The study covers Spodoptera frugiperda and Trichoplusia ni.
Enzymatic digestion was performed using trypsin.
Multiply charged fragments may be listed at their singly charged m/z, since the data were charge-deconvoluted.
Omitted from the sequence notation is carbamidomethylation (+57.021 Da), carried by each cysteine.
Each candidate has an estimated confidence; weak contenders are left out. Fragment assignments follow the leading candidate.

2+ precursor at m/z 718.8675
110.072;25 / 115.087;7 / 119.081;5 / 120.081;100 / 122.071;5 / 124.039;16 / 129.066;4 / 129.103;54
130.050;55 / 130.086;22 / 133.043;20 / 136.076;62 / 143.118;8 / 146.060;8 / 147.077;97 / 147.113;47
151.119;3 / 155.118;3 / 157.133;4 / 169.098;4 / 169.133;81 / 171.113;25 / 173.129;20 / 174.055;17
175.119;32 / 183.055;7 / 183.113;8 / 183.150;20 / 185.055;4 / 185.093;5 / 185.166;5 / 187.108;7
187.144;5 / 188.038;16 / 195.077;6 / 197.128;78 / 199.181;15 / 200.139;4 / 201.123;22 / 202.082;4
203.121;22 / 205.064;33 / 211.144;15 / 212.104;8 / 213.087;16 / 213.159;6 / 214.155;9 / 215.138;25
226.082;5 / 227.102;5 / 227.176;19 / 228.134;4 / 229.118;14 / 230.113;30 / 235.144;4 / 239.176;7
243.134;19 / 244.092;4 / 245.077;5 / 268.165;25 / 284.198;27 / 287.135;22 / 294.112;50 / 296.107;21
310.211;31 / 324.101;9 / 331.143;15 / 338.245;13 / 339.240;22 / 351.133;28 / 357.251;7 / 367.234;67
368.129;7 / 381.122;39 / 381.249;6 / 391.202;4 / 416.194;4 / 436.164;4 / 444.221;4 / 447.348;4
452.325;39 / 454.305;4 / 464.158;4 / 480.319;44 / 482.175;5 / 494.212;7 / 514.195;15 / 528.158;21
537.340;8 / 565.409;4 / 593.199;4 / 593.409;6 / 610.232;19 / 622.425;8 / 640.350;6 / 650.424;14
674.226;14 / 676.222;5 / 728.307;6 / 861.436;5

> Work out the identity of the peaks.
{"147.077": "y1 +Q", "294.112": "y2 +M[Oxidation]", "351.133": "y3 +G", "514.195": "y4 +Y", "674.226": "y5 +C", "171.113": "b2 +IG", "284.198": "b3 +L", "381.249": "b4 +P", "480.319": "b5 +V", "593.409": "b6 +L", "650.424": "b7 +G", "129.066": "y1-H2O", "130.050": "y1-NH3", "230.113": "y2-CH4SO", "287.135": "y3-CH4SO", "610.232": "y5-CH4SO", "143.118": "a2", "452.325": "a5", "565.409": "a6", "622.425": "a7", "268.165": "int GLP", "310.211": "int LPV", "331.143": "int GIC", "367.234": "int GLPV", "368.129": "int YGM[Oxidation]", "381.122": "int CYG", "528.158": "int CYGM[Oxidation]", "640.350": "int PVLGIC", "133.043": "imm C(cam)", "136.076": "imm Y"}

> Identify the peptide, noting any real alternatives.
IGLPVLGICYGM[Oxidation]Q (confidence 99%)